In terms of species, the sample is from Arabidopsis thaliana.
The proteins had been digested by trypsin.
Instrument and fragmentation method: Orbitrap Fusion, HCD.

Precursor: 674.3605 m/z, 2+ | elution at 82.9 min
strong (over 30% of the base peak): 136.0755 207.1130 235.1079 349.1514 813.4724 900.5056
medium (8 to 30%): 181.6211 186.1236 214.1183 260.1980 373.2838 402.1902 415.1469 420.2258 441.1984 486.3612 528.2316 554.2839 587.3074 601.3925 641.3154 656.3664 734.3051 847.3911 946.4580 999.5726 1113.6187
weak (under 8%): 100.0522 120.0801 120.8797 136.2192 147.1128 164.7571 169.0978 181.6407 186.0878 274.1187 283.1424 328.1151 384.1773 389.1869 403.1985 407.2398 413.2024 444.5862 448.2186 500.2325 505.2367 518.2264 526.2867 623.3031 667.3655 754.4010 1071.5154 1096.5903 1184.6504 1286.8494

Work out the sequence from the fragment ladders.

The neutral mass calculated from the precursor m/z 674.3605 and charge 2+ is 1346.706 Da.

y fragments, read from the C-terminus, starting with one water and one proton (19.018):
y1 147.1128: +128.0950 = K
y2 260.1980: +113.0852 = L/I
y3 373.2838: +113.0858 = L/I
y4 486.3612: +113.0774 = L/I
y5 601.3925: +115.0313 = D
y7 813.4724: +212.0799 = a gap that may be D + P (this step gives no order)
y8 900.5056: +87.0332 = S
y9 999.5726: +99.0670 = V
y10 1113.6187: +114.0461 = N
y11 1184.6504: +71.0317 = A
Going from the last y ion to the whole peptide (MH+): 163.06 = Y

Beginning at a proton (1.007), read the b ions from the N-terminus:
b2 235.1079: +234.1006 = a gap that may be A + Y, or F + S, or H + P (this step gives no order)
b3 349.1514: +114.0435 = N
b4 448.2186: +99.0672 = V

From these steps alone: YANVS[212.0799 Da]DLLLK. Any L could be I.

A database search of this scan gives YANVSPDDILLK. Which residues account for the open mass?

- PD: calculated 212.080, observed 212.0799
The peptide's calculated mass is 1346.708 Da.

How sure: very strong, 99%
Peak labels: Imm-Y (136.0755); y1 (147.1128); int. AN (186.0878); int. NV-CO (186.1236); a2 (207.1130); int. NV (214.1183); b2 (235.1079); y2 (260.1980); int. PDD (328.1151); b3 (349.1514); y3 (373.2838); y7++ (407.2398); int. SPDD (415.1469); a4 (420.2258); int. PDDI (441.1984); b4 (448.2186); y4 (486.3612); b5-NH3 (518.2264); int. PDDIL (554.2839); y5 (601.3925); int. PDDILL (667.3655); y7 (813.4724); y8 (900.5056); y9 (999.5726); y10-NH3 (1096.5903); y10 (1113.6187); y11 (1184.6504)